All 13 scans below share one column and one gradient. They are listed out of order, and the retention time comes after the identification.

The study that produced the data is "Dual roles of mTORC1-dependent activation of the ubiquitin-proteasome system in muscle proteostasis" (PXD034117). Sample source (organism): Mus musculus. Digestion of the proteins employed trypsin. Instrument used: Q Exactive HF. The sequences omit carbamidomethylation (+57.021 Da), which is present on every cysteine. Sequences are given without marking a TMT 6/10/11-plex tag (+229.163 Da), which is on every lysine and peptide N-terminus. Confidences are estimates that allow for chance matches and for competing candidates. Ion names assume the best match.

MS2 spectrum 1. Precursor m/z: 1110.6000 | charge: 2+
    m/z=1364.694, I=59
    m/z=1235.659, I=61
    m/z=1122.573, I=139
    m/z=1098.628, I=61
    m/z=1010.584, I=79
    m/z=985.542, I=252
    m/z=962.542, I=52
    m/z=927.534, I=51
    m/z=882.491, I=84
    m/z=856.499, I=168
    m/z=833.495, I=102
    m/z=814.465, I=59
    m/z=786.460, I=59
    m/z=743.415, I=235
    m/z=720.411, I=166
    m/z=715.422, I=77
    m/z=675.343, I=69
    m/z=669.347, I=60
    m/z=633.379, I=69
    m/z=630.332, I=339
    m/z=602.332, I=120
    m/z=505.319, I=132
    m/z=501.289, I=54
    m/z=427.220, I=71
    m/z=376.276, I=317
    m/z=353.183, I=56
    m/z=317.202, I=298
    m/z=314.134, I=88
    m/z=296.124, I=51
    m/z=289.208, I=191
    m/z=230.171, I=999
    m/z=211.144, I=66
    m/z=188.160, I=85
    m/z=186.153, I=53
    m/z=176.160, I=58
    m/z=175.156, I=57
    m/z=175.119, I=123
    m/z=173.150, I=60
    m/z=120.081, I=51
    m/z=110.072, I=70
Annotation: cleaved tag = 230.171, a1 = 289.208, int PSE-H2O = 296.124, int PSE = 314.134, b1 = 317.202, y1 = 376.276, int PSEL = 427.220, b3 = 501.289, y2 = 505.319, a4 = 602.332, b4 = 630.332, y3 = 633.379, int PSELLE = 669.347, a5 = 715.422, y4 = 720.411, b5 = 743.415, y5 = 833.495, b6 = 856.499, y6 = 962.542, b7 = 985.542, b8 = 1098.628, y7 = 1122.573, y8 = 1235.659, y9 = 1364.694
Candidates:
1. SPSELLEICELSQEK | secure
RT (min): 78.7

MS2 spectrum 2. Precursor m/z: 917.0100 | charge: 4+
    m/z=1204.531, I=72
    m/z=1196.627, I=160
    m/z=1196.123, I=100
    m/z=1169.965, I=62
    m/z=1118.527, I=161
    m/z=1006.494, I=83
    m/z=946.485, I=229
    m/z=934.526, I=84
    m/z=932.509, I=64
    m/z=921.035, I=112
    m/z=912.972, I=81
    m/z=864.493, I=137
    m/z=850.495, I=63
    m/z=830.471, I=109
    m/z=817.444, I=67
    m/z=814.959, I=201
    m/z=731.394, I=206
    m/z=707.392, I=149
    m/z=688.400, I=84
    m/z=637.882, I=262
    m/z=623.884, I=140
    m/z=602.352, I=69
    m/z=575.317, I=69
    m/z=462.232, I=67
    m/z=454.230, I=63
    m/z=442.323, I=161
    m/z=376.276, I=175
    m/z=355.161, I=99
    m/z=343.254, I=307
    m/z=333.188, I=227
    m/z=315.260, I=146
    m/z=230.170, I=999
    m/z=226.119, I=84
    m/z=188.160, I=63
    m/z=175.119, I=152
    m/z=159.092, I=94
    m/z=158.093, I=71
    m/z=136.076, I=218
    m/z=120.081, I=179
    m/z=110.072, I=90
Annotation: immonium Y = 136.076, y1-NH3 = 158.093, immonium W = 159.092, y1 = 175.119, int PGA = 226.119, cleaved tag = 230.170, a1 = 315.260, y3 = 333.188, b1 = 343.254, int PGAE = 355.161, b2 = 442.323, int PGAEV = 454.230, y4 = 462.232, y5 = 575.317, b3 = 602.352, b7 2+ = 637.882, y6 = 688.400, b4 = 731.394, b11 2+ = 814.959, y7 = 817.444, b5 = 830.471, b12 2+ = 864.493, y13 2+ = 912.972, b13 2+ = 921.035, y8 = 946.485, y10 = 1118.527, y19 2+ = 1196.123, y19 2+ isotope = 1196.627
Candidates:
1. LVCEVSKPGAEVIWYKGDEEIIETGR | secure
RT (min): 74.8

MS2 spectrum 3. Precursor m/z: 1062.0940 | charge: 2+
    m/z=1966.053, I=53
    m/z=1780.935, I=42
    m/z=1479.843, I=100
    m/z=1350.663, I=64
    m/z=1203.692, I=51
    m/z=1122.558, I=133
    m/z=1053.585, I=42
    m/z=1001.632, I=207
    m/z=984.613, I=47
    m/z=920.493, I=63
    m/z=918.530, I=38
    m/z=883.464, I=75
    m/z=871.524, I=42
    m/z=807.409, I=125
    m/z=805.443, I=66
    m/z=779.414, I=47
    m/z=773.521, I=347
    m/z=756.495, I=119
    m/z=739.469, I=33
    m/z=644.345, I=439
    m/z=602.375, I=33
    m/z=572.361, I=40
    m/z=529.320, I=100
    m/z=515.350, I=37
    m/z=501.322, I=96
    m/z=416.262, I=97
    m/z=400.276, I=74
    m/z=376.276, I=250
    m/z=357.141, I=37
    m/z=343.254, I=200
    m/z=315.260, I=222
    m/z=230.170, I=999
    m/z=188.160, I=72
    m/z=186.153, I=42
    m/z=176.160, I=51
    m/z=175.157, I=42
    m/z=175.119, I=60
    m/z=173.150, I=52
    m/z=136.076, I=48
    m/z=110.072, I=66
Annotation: immonium Y = 136.076, cleaved tag = 230.170, a1 = 315.260, b1 = 343.254, y1 = 376.276, b2 = 400.276, a3 = 501.322, y2-NH3 = 515.350, b3 = 529.320, b4 = 644.345, y4-NH3 = 756.495, y4 = 773.521, a5 = 779.414, b5 = 807.409, y5-NH3 = 871.524, b6 = 920.493, y6-NH3 = 984.613, y6 = 1001.632, precursor-NH3 2+ = 1053.585, b8 = 1122.558, y8 = 1203.692, b10 = 1350.663, y10 = 1479.843, y13 = 1780.935
Candidates:
1. IGEDYISDLDQLRK | secure
RT (min): 69.6

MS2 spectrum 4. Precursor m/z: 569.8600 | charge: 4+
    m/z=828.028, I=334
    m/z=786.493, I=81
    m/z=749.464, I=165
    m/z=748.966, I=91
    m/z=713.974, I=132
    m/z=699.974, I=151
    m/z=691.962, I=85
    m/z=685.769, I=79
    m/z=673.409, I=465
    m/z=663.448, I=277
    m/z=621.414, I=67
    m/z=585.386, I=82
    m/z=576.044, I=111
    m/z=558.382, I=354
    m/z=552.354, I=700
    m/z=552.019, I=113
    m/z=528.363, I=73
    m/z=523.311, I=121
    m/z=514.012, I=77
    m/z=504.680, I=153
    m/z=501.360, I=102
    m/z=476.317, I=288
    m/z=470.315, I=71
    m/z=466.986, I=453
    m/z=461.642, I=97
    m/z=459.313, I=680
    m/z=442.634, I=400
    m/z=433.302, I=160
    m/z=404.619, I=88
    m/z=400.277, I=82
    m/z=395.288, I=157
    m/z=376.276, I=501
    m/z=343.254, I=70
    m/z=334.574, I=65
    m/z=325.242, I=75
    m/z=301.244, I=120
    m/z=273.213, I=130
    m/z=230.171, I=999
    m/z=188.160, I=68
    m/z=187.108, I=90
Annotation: cleaved tag = 230.171, b3 3+ = 334.574, y1 = 376.276, b5 3+ = 404.619, b6 3+ = 442.634, y2-CH4SO = 459.313, b7 3+ = 476.317, b3 2+ = 501.360, b8 3+ = 514.012, y2 = 523.311, b9 3+ = 552.354, y3-CH4SO = 558.382, b6 2+ = 663.448, y4-CH4SO = 673.409, b7 2+ = 713.974, y5-CH4SO = 786.493, b9 2+ = 828.028
Candidates:
1. GKKPLNTLDVM[Oxidation]K | secure
RT (min): 42.1

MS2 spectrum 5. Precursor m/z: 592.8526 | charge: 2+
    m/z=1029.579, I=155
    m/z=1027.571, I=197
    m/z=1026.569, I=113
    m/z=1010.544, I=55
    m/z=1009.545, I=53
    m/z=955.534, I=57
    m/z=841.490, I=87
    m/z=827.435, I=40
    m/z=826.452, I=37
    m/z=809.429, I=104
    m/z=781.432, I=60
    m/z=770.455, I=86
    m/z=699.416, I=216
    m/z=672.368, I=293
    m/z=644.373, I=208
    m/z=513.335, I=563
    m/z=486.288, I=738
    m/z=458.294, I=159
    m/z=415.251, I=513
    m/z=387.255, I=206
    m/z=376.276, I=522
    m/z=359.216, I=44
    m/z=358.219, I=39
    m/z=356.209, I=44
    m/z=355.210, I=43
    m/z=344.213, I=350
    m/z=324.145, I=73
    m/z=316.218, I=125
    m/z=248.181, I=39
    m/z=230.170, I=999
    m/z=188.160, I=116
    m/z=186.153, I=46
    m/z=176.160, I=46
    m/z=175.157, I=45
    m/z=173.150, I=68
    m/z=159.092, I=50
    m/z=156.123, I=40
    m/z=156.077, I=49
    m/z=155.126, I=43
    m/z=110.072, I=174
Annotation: cleaved tag = 230.170, a1 = 316.218, b1 = 344.213, y1 = 376.276, a2 = 387.255, b2 = 415.251, a3 = 458.294, b3 = 486.288, y4 = 699.416, y5 = 770.455, b6 = 809.429, y6 = 841.490
Candidates:
1. NAAPPEK | probable
RT (min): 25.4

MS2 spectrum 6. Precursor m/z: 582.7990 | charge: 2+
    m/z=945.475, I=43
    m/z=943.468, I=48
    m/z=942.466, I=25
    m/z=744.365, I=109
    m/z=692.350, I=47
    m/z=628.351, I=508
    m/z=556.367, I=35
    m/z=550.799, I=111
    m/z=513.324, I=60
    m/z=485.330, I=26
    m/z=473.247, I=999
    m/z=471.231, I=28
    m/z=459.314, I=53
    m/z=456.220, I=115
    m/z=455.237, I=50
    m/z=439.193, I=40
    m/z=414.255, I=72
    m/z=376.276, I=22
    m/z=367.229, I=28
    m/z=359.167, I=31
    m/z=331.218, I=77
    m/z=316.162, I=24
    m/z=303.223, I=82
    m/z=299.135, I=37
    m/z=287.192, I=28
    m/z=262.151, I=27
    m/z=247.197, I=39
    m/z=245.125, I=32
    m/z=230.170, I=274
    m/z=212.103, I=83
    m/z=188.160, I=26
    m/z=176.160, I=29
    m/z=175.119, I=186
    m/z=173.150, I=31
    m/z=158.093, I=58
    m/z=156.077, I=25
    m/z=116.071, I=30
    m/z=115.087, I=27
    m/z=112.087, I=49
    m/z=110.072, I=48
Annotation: immonium R-NH3 = 112.087, y1-NH3 = 158.093, y1 = 175.119, int PN = 212.103, cleaved tag = 230.170, y2-NH3 = 245.125, y2 = 262.151, int PNS = 299.135, a1 = 303.223, b1 = 331.218, y3-NH3 = 359.167, b2-CH4SO = 414.255, y4-H2O = 455.237, y4-NH3 = 456.220, y4 = 473.247, b3-CH4SO = 513.324, precursor-CH4SO 2+ = 550.799, b4-CH4SO = 628.351, b4 = 692.350
Candidates:
1. TM[Oxidation]VDPNSR | secure
RT (min): 19.5

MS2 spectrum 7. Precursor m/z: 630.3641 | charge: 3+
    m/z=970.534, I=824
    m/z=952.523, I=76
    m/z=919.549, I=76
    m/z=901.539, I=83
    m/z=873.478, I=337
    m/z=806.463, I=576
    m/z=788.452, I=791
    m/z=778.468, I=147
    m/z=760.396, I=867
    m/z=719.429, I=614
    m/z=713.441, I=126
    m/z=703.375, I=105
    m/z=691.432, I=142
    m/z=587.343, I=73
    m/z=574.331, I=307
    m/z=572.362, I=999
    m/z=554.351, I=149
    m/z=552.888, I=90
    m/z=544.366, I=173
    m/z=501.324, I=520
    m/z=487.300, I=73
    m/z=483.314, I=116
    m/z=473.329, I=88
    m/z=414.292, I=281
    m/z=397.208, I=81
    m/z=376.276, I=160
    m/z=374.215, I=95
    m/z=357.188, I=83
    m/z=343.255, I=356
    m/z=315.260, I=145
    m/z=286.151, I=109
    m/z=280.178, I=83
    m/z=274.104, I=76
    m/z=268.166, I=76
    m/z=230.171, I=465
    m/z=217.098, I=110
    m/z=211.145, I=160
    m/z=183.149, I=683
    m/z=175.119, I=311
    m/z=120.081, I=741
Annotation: immonium F = 120.081, y1 = 175.119, int LP-CO = 183.149, int LP = 211.145, cleaved tag = 230.171, int PIG = 268.166, int GES = 274.104, y2-NH3 = 286.151, a1 = 315.260, b1 = 343.255, y3-NH3 = 357.188, y3 = 374.215, int PIGE = 397.208, b2 = 414.292, a3 = 473.329, b3-H2O = 483.314, y4 = 487.300, b3 = 501.324, a4 = 544.366, b4-H2O = 554.351, b4 = 572.362, y5 = 574.331, a5 = 691.432, y6 = 703.375, b5 = 719.429, y7 = 760.396, a6 = 778.468, b6-H2O = 788.452, b6 = 806.463, y8 = 873.478, b7-H2O = 901.539, b7 = 919.549, y9-H2O = 952.523, y9 = 970.534
Candidates:
1. LASAFSLPIGESLAQR | secure
RT (min): 85.5

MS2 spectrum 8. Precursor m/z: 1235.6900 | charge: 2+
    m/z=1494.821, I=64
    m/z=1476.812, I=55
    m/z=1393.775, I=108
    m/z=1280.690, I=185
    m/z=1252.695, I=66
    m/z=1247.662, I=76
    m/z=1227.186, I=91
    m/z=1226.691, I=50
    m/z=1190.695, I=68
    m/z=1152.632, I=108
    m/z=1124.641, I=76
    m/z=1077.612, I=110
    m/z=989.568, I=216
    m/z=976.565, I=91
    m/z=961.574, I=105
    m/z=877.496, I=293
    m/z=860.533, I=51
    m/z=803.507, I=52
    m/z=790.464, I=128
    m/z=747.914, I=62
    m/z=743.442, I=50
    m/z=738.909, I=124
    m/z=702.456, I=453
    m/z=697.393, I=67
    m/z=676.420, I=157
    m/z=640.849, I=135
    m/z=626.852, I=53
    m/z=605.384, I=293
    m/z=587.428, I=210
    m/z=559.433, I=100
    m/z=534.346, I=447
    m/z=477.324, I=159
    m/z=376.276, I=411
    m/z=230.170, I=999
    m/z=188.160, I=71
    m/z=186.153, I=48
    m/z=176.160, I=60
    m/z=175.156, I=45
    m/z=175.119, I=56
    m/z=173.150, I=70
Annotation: cleaved tag = 230.170, y1 = 376.276, y2 = 477.324, y3 = 534.346, a1 = 559.433, b1 = 587.428, y4 = 605.384, y5 = 676.420, b8 2+ = 697.393, b2 = 702.456, b9-H2O 2+ = 738.909, b9 2+ = 747.914, y6 = 790.464, b3 = 803.507, b4 = 860.533, y7 = 877.496, a5 = 961.574, y8 = 976.565, b5 = 989.568, y9 = 1077.612, a6 = 1124.641, b6 = 1152.632, y10 = 1190.695, precursor-H2O 2+ = 1226.691, precursor-NH3 2+ = 1227.186, a7 = 1252.695, b7 = 1280.690, b8 = 1393.775, b9-H2O = 1476.812, b9 = 1494.821
Candidates:
1. KDTGEYQLTVSNAAGTK | probable
RT (min): 42.0

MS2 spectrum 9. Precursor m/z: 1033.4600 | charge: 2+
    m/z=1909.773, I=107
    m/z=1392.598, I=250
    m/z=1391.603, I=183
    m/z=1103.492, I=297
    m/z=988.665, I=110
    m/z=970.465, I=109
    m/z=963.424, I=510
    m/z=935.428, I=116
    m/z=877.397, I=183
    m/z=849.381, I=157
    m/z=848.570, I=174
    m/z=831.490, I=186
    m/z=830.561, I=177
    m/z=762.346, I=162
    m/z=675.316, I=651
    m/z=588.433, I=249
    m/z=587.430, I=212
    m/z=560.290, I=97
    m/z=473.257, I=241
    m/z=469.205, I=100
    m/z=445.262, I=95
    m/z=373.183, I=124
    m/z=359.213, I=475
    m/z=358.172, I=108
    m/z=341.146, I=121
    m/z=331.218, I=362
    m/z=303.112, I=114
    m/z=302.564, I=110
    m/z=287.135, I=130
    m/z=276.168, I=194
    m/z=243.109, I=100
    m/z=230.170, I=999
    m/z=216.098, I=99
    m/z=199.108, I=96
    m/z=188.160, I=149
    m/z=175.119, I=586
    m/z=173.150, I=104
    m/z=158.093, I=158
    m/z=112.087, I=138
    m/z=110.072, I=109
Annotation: immonium R-NH3 = 112.087, y1-NH3 = 158.093, y1 = 175.119, int NT = 216.098, cleaved tag = 230.170, int NQ = 243.109, y2 = 276.168, a1 = 331.218, int NPE = 341.146, b1 = 359.213, y3-NH3 = 373.183, a2 = 445.262, int PENQ = 469.205, b2 = 473.257, b3 = 560.290, b4 = 675.316, b5 = 762.346, b6 = 849.381, y7 = 877.397, a7 = 935.428, b7 = 963.424, y9 = 1103.492, y12 = 1391.603, y12 isotope = 1392.598
Candidates:
1. ENSDSSNPENQNMNTR | secure
RT (min): 18.6

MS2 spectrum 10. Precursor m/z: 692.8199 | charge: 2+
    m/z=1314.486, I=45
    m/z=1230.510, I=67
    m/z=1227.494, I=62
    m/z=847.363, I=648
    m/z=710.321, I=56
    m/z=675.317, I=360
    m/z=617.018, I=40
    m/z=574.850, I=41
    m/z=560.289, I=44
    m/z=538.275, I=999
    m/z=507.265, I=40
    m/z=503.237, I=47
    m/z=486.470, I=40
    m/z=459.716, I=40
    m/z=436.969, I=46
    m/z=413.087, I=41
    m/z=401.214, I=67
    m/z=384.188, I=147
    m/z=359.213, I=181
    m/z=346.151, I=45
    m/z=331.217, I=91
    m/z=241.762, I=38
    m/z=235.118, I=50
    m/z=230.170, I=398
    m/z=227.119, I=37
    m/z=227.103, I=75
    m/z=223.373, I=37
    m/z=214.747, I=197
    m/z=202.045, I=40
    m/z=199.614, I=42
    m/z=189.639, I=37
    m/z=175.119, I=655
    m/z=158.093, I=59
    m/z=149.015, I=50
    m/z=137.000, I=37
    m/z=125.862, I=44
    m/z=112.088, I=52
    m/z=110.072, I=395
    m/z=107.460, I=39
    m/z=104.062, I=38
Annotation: immonium H = 110.072, immonium R-NH3 = 112.088, y1-NH3 = 158.093, y1 = 175.119, int PE = 227.103, cleaved tag = 230.170, int HP = 235.118, a1 = 331.217, b1 = 359.213, y3-NH3 = 384.188, y3 = 401.214, y4 = 538.275, b4 = 560.289, b5 = 675.317, y6 = 710.321, b7 = 847.363
Candidates:
1. EGGSDGDHPER | secure
RT (min): 10.7

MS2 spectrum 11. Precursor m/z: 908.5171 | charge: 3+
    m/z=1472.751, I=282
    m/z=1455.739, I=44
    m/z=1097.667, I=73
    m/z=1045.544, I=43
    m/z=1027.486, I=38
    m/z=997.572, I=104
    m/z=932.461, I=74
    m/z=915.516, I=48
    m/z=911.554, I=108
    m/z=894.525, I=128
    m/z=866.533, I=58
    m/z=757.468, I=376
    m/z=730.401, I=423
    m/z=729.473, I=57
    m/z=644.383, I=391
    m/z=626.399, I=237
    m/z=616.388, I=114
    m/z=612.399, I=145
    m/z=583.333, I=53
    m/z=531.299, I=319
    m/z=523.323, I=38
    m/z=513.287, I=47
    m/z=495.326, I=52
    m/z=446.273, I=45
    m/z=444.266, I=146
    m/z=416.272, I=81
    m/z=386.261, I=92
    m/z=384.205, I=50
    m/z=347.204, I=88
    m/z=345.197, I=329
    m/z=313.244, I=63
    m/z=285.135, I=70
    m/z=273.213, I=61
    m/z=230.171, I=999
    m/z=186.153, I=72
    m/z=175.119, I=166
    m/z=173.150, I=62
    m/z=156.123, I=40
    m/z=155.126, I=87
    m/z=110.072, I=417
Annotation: immonium H = 110.072, y1 = 175.119, cleaved tag = 230.171, int FH = 285.135, b1 = 345.197, y3 = 347.204, int FHV = 384.205, a2 = 416.272, b2 = 444.266, y4 = 446.273, int HK = 495.326, b3-H2O = 513.287, b3 = 531.299, y5 = 583.333, a4 = 616.388, b7 2+ = 626.399, b4 = 644.383, a5 = 729.473, y6 = 730.401, b5 = 757.468, a6 = 866.533, b6 = 894.525, y14 2+ = 915.516, y8 = 932.461, b14 2+ = 997.572, y9 = 1045.544, y13 = 1472.751
Candidates:
1. DVSLLHKPTTQISDFHVATR | secure
RT (min): 51.2

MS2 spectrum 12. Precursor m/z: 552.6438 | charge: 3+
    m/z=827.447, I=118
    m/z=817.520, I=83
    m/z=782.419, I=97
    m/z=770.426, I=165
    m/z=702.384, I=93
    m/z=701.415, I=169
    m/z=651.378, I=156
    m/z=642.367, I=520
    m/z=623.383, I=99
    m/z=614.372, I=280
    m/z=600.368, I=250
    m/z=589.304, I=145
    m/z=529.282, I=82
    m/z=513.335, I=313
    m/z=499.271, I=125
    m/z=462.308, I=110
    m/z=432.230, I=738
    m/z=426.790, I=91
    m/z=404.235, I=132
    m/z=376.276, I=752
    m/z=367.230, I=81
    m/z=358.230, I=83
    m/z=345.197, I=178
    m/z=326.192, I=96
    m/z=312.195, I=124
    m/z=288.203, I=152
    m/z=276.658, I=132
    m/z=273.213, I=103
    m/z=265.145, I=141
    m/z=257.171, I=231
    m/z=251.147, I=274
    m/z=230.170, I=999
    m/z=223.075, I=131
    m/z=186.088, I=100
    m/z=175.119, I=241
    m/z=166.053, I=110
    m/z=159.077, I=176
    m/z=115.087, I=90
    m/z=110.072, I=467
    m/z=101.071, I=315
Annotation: immonium Q = 101.071, immonium H = 110.072, int QG = 186.088, cleaved tag = 230.170, y2 2+ = 257.171, b1 = 345.197, y1 = 376.276, a2 = 404.235, b2 = 432.230, y7-NH3 2+ = 499.271, y2 = 513.335, b3 = 529.282, y3 = 600.368, a4 = 614.372, b4 = 642.367, y4 = 701.415, b5 = 770.426, b6 = 827.447
Candidates:
1. DSPLQGQTSHK | secure
RT (min): 24.2

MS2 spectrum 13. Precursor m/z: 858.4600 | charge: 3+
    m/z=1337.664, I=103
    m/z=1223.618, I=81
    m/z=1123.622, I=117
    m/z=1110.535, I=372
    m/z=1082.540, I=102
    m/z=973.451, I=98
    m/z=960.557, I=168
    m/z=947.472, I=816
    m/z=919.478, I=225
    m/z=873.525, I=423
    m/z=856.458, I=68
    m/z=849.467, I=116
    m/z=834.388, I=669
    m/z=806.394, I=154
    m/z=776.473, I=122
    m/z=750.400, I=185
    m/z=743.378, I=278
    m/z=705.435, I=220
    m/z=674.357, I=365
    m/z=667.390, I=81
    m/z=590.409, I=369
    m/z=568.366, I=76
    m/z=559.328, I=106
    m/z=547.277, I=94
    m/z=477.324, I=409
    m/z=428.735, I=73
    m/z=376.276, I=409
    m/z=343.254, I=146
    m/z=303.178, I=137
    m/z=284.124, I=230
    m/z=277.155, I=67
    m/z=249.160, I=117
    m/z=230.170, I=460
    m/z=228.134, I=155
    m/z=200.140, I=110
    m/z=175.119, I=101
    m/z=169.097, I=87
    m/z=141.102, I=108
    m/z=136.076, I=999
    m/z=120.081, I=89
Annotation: immonium Y = 136.076, int PA-CO = 141.102, int PA = 169.097, int LN-CO = 200.140, int LN = 228.134, cleaved tag = 230.170, int LY-CO = 249.160, int LY = 277.155, int PAD = 284.124, b1 = 343.254, y1 = 376.276, y2 = 477.324, b3 = 559.328, y3 = 590.409, b4 = 674.357, y4 = 705.435, y5 = 776.473, a5 = 806.394, b5 = 834.388, y6 = 873.525, a6 = 919.478, b6 = 947.472, y7 = 960.557, a7 = 1082.540, b7 = 1110.535, y8 = 1123.622, b8 = 1223.618, b9 = 1337.664
Candidates:
1. ISEDCLYLNIYSPADLTK | secure
RT (min): 85.4